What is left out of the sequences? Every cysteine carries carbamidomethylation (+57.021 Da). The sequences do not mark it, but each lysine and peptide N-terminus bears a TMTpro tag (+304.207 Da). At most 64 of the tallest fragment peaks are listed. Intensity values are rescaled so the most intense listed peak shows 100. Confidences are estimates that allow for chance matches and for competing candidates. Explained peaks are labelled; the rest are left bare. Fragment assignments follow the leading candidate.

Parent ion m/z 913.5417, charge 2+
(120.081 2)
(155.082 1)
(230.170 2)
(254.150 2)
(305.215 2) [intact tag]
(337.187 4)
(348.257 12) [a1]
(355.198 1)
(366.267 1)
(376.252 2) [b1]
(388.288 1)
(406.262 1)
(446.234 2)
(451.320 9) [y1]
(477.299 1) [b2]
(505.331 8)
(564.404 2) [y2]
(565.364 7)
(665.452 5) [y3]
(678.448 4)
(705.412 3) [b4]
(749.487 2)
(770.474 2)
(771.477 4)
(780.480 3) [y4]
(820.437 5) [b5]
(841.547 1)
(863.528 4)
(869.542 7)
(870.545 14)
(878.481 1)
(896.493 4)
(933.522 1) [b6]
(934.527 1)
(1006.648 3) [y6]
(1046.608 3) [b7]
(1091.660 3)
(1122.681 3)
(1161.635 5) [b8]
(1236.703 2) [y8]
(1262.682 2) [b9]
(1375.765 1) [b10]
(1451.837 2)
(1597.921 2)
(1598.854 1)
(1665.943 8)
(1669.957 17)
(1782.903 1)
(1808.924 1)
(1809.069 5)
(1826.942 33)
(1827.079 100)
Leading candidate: ATLDDLLDTLK (secure, 99%)
PTMs: only the fixed ones
Monoisotopic mass: 1825.0694 Da
From protein: 5-azacytidine induced gene 1 (Predicted), isoform CRA_a (Cep131, A6HLA8)
Protein's organism: Rattus norvegicus
Observed mass: 1825.069 Da
Order not shown by the fragments: none
Likely also present: TVPPAVPGVTFLSGGQSEEEASINLNAINK, charge 4, m/z 912.75; its peaks: b2 505.331, y2 565.364, y3 678.448, y4 749.487, b5 770.474, y5 863.528, b6 869.542, b9 1122.681

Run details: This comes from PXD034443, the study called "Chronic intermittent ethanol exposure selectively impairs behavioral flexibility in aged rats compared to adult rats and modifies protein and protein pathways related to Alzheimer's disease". Origin (species): Rattus norvegicus. Peptides were generated by digestion with trypsin. Measured on Q Exactive HF.